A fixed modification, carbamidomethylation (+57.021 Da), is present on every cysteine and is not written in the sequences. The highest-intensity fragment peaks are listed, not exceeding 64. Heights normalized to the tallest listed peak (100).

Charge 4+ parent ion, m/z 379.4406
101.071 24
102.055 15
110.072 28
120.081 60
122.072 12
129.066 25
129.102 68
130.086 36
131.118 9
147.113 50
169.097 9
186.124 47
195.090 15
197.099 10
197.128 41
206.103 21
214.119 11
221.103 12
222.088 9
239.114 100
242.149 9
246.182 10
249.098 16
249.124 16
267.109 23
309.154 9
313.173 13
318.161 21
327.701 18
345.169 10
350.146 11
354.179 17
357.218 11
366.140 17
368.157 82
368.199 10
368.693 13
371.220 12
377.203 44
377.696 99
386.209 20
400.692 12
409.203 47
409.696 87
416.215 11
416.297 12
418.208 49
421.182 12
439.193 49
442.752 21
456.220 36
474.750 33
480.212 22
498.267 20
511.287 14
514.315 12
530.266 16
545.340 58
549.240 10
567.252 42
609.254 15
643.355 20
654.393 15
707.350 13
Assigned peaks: y1 +K 147.113, y5 707.350, y5^2 354.179, y6^2 +Q 418.208, y7^2 +I 474.750, b2 +TH 239.114, b3 +E 368.157, b4 +A 439.193, b5 +Q 567.252, y1-H2O 129.102, y1-NH3 130.086, y5-CH4SO 643.355, y6-CH4SO^2 386.209, y6-H2O^2 409.203, y6-NH3^2 409.696, y7-CH4SO^2 442.752, y8-NH3^2 530.266, b2-H2O 221.103, b3-H2O 350.146, b4-H2O 421.182, b5-H2O 549.240, int. QI 242.149, int. HE-H2O 249.098, int. HE 267.109, Imm-Q 101.071, Imm-E 102.055, Imm-H 110.072
Candidate: THEAQIQEM[+15.9949]RQK
How sure: 99%
Other contenders: -
Modifications: oxidation on M9
Elemental formula: C61H103N21O22S
Mass error: +1.7 ppm
Matched intensity: 53%
Cleavages seen: 7 of 11
From protein: Myosin-9 (MYH9, P35579)
Species: Homo sapiens
Measured neutral mass: 1513.733 Da
Residues whose order the peaks leave open: T1-H2, E8-Q11

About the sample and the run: The sample comes from Homo sapiens. Recorded for this sample: material: colorectal tissue, microdissected cells (FFPE); clinical group: adenoma. The peptides come from proteins digested with trypsin. The fragmentation method was HCD.